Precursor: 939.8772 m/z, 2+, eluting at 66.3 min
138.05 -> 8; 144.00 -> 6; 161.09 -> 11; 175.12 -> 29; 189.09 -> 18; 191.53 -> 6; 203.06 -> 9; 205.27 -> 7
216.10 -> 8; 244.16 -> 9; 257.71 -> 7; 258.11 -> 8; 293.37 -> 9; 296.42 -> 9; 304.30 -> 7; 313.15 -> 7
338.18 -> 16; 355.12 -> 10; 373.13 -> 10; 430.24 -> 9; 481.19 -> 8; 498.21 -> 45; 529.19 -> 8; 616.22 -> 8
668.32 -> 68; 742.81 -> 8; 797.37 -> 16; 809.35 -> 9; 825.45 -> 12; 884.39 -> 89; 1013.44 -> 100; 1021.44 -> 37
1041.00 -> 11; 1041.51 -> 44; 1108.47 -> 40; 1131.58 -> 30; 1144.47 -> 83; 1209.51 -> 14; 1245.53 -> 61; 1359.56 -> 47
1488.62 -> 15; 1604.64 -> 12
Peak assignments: 161.09 a(2), 175.12 y(1), 189.09 b(2), 203.06 SD internal, 216.10 NT internal, 258.11 b(3)-H2O, 338.18 y(2), 373.13 b(4)-H2O, 481.19 y(3)-NH3, 498.21 y(3), 616.22 b(6)-H2O, 668.32 y(5), 797.37 y(6), 884.39 y(7), 1013.44 y(8), 1144.47 y(9), 1245.53 y(10), 1359.56 y(11), 1488.62 y(12)
Peptide candidates:
1) TSSDENTMESEGLC(+57.02)YR (99%)
Calculated monoisotopic mass: 1877.7408 Da
Error: -0.5 ppm
Intensity explained: 67%
Protein: Ankyrin repeat and SAM domain-containing protein 3 (Anks3, Q9CZK6)
Peptide ends: one end was not made by the enzyme

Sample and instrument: Species: Mus musculus. Digestion enzyme: trypsin. Analysis was carried out on Q Exactive Plus.